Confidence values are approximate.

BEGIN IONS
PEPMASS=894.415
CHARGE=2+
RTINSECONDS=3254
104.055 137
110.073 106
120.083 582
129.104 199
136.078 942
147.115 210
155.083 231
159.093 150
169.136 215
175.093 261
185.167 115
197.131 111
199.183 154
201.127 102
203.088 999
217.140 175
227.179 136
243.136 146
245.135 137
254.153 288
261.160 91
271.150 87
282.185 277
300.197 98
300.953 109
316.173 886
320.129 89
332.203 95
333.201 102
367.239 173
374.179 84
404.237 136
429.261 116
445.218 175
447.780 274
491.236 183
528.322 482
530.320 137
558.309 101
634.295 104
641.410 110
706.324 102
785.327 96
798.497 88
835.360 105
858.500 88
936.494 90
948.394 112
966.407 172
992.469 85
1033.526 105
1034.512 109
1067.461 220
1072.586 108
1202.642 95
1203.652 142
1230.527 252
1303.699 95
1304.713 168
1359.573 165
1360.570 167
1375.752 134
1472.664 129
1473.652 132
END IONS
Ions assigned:
b2: 203.09
immonium Y: 136.08
b3: 316.17
a2: 175.09
y10: 1230.53
y9: 1067.46
y4: 491.24
y8: 966.41
y11 M+1: 1360.57
y11: 1359.57
immonium M: 104.06
y12: 1472.66
b4: 429.26
y8-H2O: 948.39
immonium H: 110.07
y6: 706.32
b5: 558.31
Possible peptides:
  MAILEYTMETNHATY (99%)
Modifications: none | Chemical formula: C78H118N18O26S2 | Calculated monoisotopic mass: 1786.7906 Da | Share of listed intensity explained: 41% | Cleavages seen: 8 of 14 | Observed mass: 1786.815 Da | Order not fixed by the main ion series: M1-A2, M8-E9, T10-N11, H12-Y15

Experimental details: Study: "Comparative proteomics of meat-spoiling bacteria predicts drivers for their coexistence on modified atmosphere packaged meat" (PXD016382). Sample conditions: material: bacterial cells; medium: meat simulation medium; time: exponential growth phase. The digestion used trypsin. Instrument: Q Exactive HF-X, HCD.